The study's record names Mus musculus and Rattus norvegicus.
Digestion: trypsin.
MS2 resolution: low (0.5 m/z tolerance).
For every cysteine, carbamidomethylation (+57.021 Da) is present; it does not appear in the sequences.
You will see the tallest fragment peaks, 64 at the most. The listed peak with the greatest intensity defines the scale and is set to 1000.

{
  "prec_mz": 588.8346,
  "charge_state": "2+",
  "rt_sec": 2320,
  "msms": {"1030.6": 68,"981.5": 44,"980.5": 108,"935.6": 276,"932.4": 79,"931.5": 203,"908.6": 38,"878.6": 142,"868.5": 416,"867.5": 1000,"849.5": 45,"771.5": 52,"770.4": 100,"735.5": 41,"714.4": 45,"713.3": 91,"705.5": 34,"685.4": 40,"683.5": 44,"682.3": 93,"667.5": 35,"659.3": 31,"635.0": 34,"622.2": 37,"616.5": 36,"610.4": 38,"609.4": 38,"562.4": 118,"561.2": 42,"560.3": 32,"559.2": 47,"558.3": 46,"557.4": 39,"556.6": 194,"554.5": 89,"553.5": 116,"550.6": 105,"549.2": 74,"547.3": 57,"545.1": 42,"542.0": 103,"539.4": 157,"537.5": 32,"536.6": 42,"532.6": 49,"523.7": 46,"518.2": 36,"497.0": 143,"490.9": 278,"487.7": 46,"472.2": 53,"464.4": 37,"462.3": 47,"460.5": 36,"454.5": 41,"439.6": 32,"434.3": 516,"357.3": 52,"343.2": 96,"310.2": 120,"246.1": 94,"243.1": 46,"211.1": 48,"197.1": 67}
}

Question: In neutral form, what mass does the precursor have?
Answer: Multiplying (m/z − 1.00728) by 2 gives a neutral mass of 1175.655 Da.

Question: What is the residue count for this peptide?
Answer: A total of 12 residues.

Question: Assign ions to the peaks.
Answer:
867.5  y9
434.3  y9 2+
868.5  y9 M+1
490.9  y10 2+
931.5  b10
539.4  y11 2+
310.2  b3
980.5  y10
770.4  y8
246.1  y2
713.3  y7
932.4  b10 M+1
1030.6  b11
197.1  b2
472.2  y4
771.5  y8 M+1
559.2  y5
849.5  y9-H2O
714.4  y7 M+1
981.5  y10 M+1
464.4  b5
705.5  b8

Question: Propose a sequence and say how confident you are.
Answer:
- VPLPGPGSPEVK: confident

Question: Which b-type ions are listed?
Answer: b2, b3, b5, b8, b10 and b11.

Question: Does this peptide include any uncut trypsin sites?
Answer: Zero missed sites.

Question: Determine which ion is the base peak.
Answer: The peak at m/z 867.5 is y9: the last 9 residues (PGPGSPEVK), charge 1+.

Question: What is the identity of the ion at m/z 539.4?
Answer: m/z 539.4, ion y11 2+, the last 11 residues (PLPGPGSPEVK), charge 2+.